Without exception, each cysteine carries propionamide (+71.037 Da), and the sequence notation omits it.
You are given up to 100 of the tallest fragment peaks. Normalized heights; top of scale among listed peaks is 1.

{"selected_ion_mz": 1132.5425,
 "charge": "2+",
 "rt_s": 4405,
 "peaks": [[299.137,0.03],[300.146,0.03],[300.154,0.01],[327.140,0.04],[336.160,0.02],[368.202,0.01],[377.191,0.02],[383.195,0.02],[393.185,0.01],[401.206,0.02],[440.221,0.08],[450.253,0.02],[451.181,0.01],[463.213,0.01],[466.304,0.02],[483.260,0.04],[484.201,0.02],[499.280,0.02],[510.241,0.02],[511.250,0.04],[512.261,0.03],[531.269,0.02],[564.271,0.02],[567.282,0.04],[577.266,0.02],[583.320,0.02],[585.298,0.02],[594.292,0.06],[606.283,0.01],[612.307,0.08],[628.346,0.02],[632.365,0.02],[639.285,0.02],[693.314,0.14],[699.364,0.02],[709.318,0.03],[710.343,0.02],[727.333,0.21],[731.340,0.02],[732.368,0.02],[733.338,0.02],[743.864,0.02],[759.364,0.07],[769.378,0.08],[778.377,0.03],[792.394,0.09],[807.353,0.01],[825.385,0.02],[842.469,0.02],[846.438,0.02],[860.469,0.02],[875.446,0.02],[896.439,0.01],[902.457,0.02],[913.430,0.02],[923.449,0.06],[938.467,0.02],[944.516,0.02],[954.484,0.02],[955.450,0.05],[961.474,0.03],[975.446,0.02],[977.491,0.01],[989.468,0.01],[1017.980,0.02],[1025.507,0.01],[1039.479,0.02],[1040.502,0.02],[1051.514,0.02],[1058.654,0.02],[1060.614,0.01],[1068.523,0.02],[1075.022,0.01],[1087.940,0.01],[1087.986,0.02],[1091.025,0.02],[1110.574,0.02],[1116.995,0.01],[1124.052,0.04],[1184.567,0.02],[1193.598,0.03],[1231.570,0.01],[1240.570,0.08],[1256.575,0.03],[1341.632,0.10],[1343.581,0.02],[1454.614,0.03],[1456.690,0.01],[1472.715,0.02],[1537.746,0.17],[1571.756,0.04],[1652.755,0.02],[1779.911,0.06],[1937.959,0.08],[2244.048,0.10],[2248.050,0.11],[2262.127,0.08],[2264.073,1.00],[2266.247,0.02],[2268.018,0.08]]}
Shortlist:
  YYLATDPVTGDLYVSDTNTR, probability 0.99
Mods: none
Cleavages seen: 12 of 19
Protein match: Teneurin-3 (TENM3, Q9P273)
Residues whose order the peaks leave open: P7-V8, G10-D11, D16-R20
Explained peaks: a2+ 299.137; b2+ 327.140; internal-LATD 401.206; b3+ 440.221; a4+ 483.260; b4+ 511.250; b5-H2O+ 594.292; y5+ 606.283; b5+ 612.307; y6+ 693.314; b6-H2O+ 709.318; b6+ 727.333; y14++ 769.378; y7+ 792.394; b8+ 923.449; y8+ 955.450; y9-NH3+ 1051.514; y9+ 1068.523; y11+ 1240.570; y12+ 1341.632; b13+ 1472.715; y14+ 1537.746; b14+ 1571.756; y15+ 1652.755; y18+ 1937.959; parent+ 2264.073

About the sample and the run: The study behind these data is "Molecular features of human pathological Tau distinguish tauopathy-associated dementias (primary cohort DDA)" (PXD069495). Species of origin: Homo sapiens. Sample conditions: material: cerebral cortex; clinical group: chronic traumatic encephalopathy; extract: sarkosyl-insoluble fraction. Protein cleavage by trypsin. Measurements were performed with timsTOF Pro as the instrument.